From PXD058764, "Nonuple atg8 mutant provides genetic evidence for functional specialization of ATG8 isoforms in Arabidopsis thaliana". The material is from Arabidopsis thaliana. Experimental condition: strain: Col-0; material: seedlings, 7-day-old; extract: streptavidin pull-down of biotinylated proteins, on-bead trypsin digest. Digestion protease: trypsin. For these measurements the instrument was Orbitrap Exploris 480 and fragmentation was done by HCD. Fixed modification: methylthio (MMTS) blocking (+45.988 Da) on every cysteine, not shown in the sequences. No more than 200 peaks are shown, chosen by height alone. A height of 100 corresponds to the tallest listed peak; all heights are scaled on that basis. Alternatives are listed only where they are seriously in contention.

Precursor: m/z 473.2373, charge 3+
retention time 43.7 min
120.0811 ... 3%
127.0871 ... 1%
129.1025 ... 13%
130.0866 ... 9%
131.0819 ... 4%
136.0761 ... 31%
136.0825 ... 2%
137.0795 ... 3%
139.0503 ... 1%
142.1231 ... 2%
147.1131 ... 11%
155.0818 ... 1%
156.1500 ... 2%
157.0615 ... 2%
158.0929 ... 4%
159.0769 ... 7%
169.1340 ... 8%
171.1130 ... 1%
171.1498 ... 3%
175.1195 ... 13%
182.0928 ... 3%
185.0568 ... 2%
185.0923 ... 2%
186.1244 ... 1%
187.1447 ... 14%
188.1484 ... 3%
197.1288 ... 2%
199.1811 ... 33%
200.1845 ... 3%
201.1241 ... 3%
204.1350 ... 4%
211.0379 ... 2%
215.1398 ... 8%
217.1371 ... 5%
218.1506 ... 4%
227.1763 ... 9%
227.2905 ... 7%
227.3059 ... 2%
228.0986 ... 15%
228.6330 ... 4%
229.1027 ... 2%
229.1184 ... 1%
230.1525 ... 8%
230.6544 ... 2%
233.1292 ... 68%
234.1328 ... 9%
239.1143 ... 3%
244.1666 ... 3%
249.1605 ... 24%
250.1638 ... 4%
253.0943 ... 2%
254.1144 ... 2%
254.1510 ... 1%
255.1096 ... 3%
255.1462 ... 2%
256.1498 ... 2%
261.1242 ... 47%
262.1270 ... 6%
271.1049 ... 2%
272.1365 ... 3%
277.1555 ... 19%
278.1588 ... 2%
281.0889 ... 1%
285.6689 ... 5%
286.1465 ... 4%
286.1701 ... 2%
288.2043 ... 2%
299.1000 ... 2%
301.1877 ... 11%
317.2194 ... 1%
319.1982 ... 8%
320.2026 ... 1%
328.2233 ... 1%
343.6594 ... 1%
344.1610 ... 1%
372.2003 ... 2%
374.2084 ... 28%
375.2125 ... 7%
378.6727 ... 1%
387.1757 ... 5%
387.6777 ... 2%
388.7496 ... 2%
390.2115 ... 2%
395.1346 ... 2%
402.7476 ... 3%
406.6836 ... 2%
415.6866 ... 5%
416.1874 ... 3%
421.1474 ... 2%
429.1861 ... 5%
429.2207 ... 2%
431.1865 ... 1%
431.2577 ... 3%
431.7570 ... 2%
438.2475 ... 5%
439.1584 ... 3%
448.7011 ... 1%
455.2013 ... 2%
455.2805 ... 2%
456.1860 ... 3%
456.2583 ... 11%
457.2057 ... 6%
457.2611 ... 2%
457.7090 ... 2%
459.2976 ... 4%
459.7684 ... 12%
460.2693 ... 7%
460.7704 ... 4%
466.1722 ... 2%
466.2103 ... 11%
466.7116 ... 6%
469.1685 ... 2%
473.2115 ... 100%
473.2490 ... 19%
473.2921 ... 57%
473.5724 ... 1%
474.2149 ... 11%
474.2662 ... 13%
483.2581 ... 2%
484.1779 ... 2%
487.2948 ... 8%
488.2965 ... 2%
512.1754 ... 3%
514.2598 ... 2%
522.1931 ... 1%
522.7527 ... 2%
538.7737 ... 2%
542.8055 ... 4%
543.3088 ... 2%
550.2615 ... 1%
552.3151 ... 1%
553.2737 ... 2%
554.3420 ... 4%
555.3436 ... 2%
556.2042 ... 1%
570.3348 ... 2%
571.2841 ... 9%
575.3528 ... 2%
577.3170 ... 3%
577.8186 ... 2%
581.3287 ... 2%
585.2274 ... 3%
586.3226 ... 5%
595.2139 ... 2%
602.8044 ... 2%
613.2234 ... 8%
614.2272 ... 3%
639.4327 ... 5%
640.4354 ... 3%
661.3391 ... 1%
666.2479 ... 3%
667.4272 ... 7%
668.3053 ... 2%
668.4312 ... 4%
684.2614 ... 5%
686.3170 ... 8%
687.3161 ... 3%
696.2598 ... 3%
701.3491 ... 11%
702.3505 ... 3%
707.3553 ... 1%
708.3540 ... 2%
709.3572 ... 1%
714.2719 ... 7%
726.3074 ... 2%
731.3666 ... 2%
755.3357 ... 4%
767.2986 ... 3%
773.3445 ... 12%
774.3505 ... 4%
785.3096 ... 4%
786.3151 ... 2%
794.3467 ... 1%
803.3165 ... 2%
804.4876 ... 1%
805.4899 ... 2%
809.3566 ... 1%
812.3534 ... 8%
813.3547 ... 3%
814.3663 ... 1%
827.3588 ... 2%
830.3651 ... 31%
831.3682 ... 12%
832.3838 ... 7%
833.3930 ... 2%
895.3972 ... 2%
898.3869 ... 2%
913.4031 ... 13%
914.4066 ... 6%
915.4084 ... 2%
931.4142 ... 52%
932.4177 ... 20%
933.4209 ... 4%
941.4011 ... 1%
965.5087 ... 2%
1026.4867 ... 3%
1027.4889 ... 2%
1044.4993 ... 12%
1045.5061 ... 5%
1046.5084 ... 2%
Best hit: PYLITGSDDHTAK
Conf.: 99%
Lower-ranked matches: none in contention
Modified residues: none
Formula: C62H96N16O22
Precursor mass error: +1.1 ppm
Share of listed intensity explained: 56%
Neutral mass: 1416.690 Da
Fragment assignments: 233.1292 a2, 931.4142 y9, 261.1242 b2, 199.1811 LI-CO internal, 830.3651 y8, 136.0761 imm. Y, 374.2084 b3, 249.1605 YL-CO internal, 932.4177 y9+i, 277.1555 YL internal, 187.1447 IT-CO internal, 129.1025 y1-H2O, 913.4031 y9-H2O, 773.3445 y7, 831.3682 y8+i, 1044.4993 y10, 147.1131 y1, 301.1877 y3-H2O, 456.2583 y4, 466.2103 y9(2+), 234.1328 a2+i, 571.2841 y5, 130.0866 y1-NH3, 227.1763 LI internal, 319.1982 y3, 812.3534 y8-H2O, 487.2948 b4, 686.3170 y6, 215.1398 IT internal, 375.2125 b3+i, 159.0769 TG internal, 457.2057 y9-H2O(2+), 262.1270 b2+i, 466.7116 y9(2+)+i, 914.4066 y9-H2O+i, 387.1757 y7(2+), 415.6866 y8(2+), 1045.5061 y10+i, 438.2475 y4-H2O, 774.3505 y7+i, 933.4209 y9+2i, 250.1638 YL-CO internal+i, 131.0819 TG-CO internal, 755.3357 y7-H2O, 218.1506 y2, 459.2976 a4, 228.6330 y4(2+), 286.1465 y5(2+), 813.3547 y8-H2O+i, 200.1845 LI-CO internal+i, 239.1143 HT internal, 687.3161 y6+i, 1026.4867 y10-H2O, 137.0795 imm. Y+i, 188.1484 IT-CO internal+i, 201.1241 y2-NH3, 416.1874 y8(2+)+i, 253.0943 DH internal, 457.7090 y9-H2O(2+)+i, 668.3053 y6-H2O, 457.2611 y4+i, 387.6777 y7(2+)+i, 278.1588 YL internal+i, 488.2965 b4+i, 553.2737 y5-H2O, 197.1288 IT-H2O internal, 915.4084 y9-H2O+2i, 570.3348 b5-H2O, 1046.5084 y10+2i, 522.7527 y10(2+), 406.6836 y8-H2O(2+), 469.1685 DDHT internal, 1027.4889 y10-H2O+i, 328.2233 LIT internal, 709.3572 prec(2+), 550.2615 b10(2+), 320.2026 y3+i, 343.6594 y6(2+)